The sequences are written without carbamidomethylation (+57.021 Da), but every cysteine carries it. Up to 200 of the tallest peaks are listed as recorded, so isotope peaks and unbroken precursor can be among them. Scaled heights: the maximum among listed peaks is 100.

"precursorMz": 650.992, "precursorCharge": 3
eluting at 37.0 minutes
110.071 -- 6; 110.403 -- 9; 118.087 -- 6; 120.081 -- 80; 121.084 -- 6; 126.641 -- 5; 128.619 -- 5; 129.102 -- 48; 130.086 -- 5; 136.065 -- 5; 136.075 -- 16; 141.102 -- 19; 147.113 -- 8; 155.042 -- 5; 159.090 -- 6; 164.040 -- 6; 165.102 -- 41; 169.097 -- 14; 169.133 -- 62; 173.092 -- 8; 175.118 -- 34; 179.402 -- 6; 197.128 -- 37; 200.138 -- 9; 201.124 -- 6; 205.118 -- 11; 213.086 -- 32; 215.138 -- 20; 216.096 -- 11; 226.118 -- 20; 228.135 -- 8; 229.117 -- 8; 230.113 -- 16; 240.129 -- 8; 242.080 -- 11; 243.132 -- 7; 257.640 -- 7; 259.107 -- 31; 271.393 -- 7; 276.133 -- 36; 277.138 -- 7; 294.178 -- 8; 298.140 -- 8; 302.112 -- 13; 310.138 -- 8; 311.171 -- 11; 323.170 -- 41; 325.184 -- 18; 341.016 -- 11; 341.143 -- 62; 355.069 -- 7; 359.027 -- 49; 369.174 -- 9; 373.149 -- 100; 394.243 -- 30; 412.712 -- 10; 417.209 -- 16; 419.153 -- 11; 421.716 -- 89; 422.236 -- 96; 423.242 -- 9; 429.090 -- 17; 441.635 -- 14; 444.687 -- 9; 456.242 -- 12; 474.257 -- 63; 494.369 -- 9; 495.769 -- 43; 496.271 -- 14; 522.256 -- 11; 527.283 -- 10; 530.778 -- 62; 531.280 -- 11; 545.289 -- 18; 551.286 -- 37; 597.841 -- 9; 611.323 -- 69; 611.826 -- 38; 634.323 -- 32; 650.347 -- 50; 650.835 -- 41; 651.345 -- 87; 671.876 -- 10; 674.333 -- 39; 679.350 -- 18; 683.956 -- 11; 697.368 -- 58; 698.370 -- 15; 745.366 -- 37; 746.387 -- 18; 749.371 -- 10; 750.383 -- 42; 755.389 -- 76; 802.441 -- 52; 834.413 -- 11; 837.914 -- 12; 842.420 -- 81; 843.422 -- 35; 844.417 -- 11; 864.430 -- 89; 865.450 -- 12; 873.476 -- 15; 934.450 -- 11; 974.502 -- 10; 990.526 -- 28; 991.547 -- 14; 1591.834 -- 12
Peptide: FQPPQVPDQAPAEAPTEK with an M+1 precursor - 90%
Calculated mass: 1948.9531 Da
Species: Homo sapiens
Order not shown by the fragments: F1-Q2, P3-V6, P7-A10, P15-E17
Matched peaks:
m/z 120.081: imm(F)
m/z 121.084: imm(F) isotope
m/z 129.102: y1-H2O
m/z 130.086: y1-NH3
m/z 147.113: y1
m/z 229.117: y4-NH3 2+
m/z 259.107: b2-NH3
m/z 276.133: b2
m/z 277.138: b2 isotope
m/z 298.140: internal PAE
m/z 323.170: internal QPP
m/z 325.184: internal PQV
m/z 341.143: internal PDQ
m/z 369.174: internal APAE
m/z 412.712: y8-H2O 2+
m/z 421.716: y8 2+
m/z 422.236: internal PPQV
m/z 423.242: internal PPQV isotope
m/z 456.242: y4-H2O
m/z 474.257: y4
m/z 527.283: y5-H2O
m/z 545.289: y5
m/z 674.333: y6
m/z 679.350: b6-H2O
m/z 697.368: b6
m/z 698.370: b6 isotope
m/z 745.366: y7
m/z 837.914: y16 2+
m/z 842.420: y8
m/z 843.422: y8 isotope

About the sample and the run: Organism(s): Homo sapiens. Enzymatic digestion was performed using trypsin. Fragmentation method: HCD.